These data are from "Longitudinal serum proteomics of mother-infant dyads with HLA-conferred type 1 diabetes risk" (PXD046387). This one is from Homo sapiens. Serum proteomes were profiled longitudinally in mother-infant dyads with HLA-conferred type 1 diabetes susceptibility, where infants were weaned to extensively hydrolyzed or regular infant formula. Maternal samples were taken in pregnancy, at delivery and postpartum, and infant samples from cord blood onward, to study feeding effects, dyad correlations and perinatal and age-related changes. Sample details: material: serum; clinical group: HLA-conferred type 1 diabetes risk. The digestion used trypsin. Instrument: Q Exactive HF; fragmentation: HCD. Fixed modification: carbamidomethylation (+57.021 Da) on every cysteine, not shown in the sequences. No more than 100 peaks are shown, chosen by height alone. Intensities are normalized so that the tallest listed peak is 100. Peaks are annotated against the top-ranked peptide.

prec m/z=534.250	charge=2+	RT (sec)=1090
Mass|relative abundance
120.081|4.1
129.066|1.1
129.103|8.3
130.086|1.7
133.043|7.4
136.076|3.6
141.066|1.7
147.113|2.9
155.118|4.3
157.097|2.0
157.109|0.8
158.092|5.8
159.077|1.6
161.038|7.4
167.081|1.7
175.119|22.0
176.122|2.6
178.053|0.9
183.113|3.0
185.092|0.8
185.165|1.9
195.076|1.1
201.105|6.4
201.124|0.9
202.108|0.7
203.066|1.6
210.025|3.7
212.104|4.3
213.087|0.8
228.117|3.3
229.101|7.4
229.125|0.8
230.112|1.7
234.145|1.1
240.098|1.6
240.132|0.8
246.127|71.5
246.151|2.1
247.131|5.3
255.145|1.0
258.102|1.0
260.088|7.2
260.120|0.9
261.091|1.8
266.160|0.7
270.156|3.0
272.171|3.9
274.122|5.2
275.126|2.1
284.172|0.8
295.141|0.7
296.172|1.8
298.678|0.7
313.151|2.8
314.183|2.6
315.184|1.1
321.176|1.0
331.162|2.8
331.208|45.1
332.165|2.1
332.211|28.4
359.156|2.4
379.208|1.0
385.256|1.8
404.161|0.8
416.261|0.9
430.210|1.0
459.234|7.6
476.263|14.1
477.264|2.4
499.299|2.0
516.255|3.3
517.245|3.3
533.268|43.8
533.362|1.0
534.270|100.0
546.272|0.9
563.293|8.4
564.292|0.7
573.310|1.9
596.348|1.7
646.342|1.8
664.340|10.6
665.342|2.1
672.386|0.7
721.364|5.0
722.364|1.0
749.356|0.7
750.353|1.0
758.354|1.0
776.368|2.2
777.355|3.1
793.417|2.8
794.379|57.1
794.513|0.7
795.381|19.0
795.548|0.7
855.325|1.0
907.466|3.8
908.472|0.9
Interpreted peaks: nothing assigned
Interpretation: no reliable match